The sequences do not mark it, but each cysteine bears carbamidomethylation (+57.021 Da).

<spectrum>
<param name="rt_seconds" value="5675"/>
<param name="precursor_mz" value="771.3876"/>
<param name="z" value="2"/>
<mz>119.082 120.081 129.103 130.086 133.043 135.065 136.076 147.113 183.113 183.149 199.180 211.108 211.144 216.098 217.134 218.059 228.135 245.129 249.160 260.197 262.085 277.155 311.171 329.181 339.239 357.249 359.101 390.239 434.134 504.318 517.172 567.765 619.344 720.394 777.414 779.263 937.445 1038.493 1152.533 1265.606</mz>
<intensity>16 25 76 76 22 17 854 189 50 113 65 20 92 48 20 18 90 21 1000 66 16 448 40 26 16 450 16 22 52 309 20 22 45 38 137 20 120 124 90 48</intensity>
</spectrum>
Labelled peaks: {"249.16": "a2", "136.08": "Y immonium", "357.25": "y3", "277.16": "b2", "504.32": "y4", "147.11": "y1", "777.41": "y7", "1038.49": "y9", "937.45": "y8", "183.15": "internal PI-CO", "211.14": "internal PI", "1152.53": "y10", "228.14": "internal LN", "130.09": "y1-NH3", "129.10": "y1-H2O", "260.20": "y2", "434.13": "internal CGTD", "216.10": "internal NT", "619.34": "y5", "311.17": "internal LNT-H2O", "720.39": "y6", "329.18": "internal LNT", "120.08": "F immonium", "133.04": "C(cam) immonium", "567.77": "y10-H2O(2+)", "390.24": "b3", "245.13": "internal FP", "217.13": "internal FP-CO", "218.06": "internal CG", "339.24": "y3-H2O", "262.09": "internal TC"}
Matches:
#1 YLLNTCGTDFPIK (prob. 0.99)
Theoretical neutral mass: 1540.7596 Da
Precursor error: +0.7 ppm
Share of listed intensity explained: 94%
Bonds covered: 11 of 12
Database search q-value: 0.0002
From protein: Beta-1,3-galactosyl-O-glycosyl-glycoprotein beta-1,6-N-acetylglucosaminyltransferase 3 (Gcnt3, Q5JCT0)
Residues: 222-234
Order not shown by the fragments: Y1-L2

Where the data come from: In terms of species, the sample is from Mus musculus. The sample: fraction: SAX fraction pH 11. Cleavage enzyme: trypsin. The method of fragmentation was HCD.